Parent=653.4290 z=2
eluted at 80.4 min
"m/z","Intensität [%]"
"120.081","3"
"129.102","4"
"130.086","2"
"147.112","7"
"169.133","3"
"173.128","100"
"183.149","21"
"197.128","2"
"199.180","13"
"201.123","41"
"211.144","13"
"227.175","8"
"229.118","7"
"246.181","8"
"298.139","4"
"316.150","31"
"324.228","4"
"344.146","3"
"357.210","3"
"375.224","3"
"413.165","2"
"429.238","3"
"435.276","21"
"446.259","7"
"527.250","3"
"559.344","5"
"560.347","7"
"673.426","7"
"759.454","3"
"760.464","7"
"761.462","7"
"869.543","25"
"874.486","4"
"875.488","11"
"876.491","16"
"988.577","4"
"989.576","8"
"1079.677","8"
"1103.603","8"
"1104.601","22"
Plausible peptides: {"ILPLPVAQLLTK": "good, 90%"}
Modified residues: none
Chemical formula: C63H112N14O15
Monoisotopic mass: 1304.8432 Da
Error: +0.2 ppm
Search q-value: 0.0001
Protein: All-trans-retinol 13,14-reductase (RETSAT, E1BDK9)
Taxon: Bos taurus
Order not shown by the fragments: P5-V6, A7-T11
Peaks accounted for:
y1-H2O: 129.102
y1-NH3: 130.086
y1: 147.112
a2: 199.180
b2: 227.175
b3: 324.228
y8^2+: 435.276
y6: 673.426
y8: 869.543
y10: 1079.677
Probable co-eluting peptide: SLDLDSIIAEVK (2+, m/z 651.86): b2 201.123, y2 246.181, b3 316.150, y3 375.224, y4 446.259, y5 559.344, y8 874.486

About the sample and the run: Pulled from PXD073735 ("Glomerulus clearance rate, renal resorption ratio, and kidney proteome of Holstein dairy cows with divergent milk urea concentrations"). Organism(s): Bos taurus. Kidney cortex and medulla powder was lysed, separated by SDS-PAGE, and each lane cut into 10 slices for in-gel trypsin digestion. Peptides were run on EASY-nLC 1200 C18 nanoLC with a Q Exactive HF Orbitrap; slice data merged per animal. Sample conditions: strain: German Holstein; material: kidney cortex and medulla; medium: total mixed ration, 15% crude protein. The protease here was trypsin. Measurements were performed with Q Exactive HF as the instrument.